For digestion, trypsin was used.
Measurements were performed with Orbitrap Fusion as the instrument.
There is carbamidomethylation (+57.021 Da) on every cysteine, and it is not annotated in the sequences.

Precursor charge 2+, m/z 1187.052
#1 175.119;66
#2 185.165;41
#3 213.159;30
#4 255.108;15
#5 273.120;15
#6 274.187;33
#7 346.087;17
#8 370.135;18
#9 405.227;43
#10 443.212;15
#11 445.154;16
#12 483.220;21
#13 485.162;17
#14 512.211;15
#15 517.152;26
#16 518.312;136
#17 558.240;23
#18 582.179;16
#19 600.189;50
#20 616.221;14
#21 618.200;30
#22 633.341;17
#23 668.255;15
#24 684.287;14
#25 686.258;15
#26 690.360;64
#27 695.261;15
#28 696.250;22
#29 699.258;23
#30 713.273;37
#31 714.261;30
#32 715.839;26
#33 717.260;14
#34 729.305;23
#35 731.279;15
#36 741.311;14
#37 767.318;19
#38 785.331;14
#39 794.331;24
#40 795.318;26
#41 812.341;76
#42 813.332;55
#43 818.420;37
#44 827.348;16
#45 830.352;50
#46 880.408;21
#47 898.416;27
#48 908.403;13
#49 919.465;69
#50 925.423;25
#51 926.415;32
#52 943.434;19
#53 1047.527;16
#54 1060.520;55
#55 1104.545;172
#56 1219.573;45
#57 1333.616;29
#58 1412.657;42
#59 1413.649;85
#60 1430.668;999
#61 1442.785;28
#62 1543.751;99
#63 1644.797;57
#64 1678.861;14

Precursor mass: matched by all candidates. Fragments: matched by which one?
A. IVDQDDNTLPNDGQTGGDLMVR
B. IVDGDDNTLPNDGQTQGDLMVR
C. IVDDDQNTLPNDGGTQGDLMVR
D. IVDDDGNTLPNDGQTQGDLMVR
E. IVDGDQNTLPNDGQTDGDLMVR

IVDDDGNTLPNDGQTQGDLMVR, candidate D. Matching b and y ions: 7 for A, 20 for B, 11 for C, 22 for D and 7 for E.

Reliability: very strong, 99%
Interpreted peaks: y1 +R = 175.119, y2 +V = 274.187, y3 +M = 405.227, y4 +L = 518.312, y5 +D = 633.341, y6 +G = 690.360, y7 +Q = 818.420, y8 +T = 919.465, y9 +Q = 1047.527, y10 +G = 1104.545, y11 +D = 1219.573, y12 +N = 1333.616, y13 +P = 1430.668, y13++ = 715.839, y14 +L = 1543.751, y15 +T = 1644.797, b2 +IV = 213.159, b4 +DD = 443.212, b5 +D = 558.240, b7 +GN = 729.305, b8 +T = 830.352, b9 +L = 943.434, y13-H2O = 1412.657, y13-NH3 = 1413.649, b8-H2O = 812.341, b8-NH3 = 813.332, b9-H2O = 925.423, b9-NH3 = 926.415, a2 = 185.165, internal GNT-H2O = 255.108, internal GNT = 273.120, internal DDD = 346.087, internal VDDD = 445.154, internal PNDGQ = 512.211